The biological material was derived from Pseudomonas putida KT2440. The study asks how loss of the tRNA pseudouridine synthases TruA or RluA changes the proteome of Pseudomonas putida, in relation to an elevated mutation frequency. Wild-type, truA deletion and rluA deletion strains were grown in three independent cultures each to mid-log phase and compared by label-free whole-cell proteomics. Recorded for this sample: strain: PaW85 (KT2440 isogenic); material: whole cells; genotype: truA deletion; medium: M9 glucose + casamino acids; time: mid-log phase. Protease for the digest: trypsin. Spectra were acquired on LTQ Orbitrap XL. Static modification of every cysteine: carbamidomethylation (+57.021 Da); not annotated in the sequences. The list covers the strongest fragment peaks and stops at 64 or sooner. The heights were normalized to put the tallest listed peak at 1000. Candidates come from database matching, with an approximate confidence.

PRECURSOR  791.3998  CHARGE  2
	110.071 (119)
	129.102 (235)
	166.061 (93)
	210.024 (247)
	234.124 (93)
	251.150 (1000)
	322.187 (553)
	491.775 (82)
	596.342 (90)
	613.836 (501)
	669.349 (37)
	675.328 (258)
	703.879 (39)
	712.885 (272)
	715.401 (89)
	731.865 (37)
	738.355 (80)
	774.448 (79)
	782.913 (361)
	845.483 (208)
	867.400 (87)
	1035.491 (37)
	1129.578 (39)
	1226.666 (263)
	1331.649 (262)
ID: LHAMGLDEPAKADIT (99%)
PTMs: none; Molecular formula: C68H112N18O23S; Mass error: -1.1 ppm; Explained intensity: 51%; Backbone bonds with an ion: 8 of 14; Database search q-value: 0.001; Source protein: ATP-dependent lipid A-core flippase (msbA, Q88D92); Organism: Pseudomonas putida; Observed mass: 1580.785 Da; Stretches of unproven order: L1-H2, G5-D7, P9-A10, K11-D13
What each peak is: 251.15 [b2]; 322.19 [b3]; 1331.65 [y13]; 675.33 [b13 2+]; 110.07 [imm(H)]; 596.34 [PAKADI internal]; 715.40 [y7]; 867.40 [b8]; 738.36 [b7]; 1129.58 [y11]; 731.87 [b14 2+]; 1035.49 [b10]